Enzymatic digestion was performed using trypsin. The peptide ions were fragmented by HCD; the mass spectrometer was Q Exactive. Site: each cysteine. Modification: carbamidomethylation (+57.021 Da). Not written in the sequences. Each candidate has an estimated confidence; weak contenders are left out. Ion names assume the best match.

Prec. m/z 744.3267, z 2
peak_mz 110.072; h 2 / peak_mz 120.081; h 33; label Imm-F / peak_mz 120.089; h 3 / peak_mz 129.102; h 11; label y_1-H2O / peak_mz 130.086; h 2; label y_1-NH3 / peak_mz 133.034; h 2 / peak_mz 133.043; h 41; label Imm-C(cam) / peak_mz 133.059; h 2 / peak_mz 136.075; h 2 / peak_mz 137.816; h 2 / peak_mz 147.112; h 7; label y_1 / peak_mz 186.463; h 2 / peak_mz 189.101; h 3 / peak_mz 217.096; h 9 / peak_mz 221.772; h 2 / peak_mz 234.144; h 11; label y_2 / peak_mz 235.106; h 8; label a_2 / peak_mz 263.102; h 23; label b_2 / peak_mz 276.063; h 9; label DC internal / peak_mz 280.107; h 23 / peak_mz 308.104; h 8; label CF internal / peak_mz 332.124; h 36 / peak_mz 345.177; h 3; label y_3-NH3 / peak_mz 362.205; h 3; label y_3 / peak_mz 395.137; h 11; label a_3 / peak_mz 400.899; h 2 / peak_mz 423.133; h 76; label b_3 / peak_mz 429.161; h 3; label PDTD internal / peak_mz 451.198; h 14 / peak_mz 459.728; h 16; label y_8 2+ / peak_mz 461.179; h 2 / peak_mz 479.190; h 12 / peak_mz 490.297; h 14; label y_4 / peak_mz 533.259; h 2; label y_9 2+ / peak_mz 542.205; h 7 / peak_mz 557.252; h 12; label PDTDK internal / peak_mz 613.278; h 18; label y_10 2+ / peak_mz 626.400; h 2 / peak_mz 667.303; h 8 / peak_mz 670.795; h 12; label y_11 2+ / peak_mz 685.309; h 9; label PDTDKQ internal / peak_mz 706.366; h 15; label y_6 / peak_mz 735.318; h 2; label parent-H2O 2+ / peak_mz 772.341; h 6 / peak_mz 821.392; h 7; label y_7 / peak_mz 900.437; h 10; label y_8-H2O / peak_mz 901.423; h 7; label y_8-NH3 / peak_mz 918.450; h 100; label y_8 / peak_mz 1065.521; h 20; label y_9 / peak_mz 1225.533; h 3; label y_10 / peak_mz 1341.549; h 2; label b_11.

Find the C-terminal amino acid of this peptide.
That is lysine (K).

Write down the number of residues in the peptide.
It has 12 residues.

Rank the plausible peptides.
FDCFPDTDKQSK
P(correct): 99%

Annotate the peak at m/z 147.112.
m/z: 147.112 | Ion: y_1 | Description: the last residue (K), charge 1+

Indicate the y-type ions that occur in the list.
y1, y2, y3, y4, y6, y7, y8, y9, y10 and y11.

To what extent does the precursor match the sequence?
The m/z should be 744.3272 in theory, so the error is -0.7 ppm.